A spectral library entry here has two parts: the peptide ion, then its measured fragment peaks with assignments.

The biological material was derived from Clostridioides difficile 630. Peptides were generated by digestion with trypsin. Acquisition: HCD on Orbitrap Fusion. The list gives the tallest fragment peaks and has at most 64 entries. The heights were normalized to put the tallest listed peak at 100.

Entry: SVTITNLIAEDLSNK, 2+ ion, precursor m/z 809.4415
159.11 -> I=31 a2
169.13 -> I=8
173.43 -> I=100
173.45 -> I=39
187.11 -> I=21 b2
187.14 -> I=20 int. TI-CO
208.58 -> I=8
214.37 -> I=8
215.14 -> I=10 int. TI
216.10 -> I=13 int. TN
228.14 -> I=15 int. NL
244.17 -> I=9
245.17 -> I=17
261.16 -> I=10 y2
270.14 -> I=36 b3-H2O
288.16 -> I=25 b3
313.15 -> I=10
317.15 -> I=9
322.12 -> I=8
348.19 -> I=12 y3
445.08 -> I=9
545.79 -> I=10
576.31 -> I=13 y5
705.35 -> I=12 y6
776.38 -> I=36 y7
889.46 -> I=36 y8
890.46 -> I=11
1218.64 -> I=22
Reliability: 99%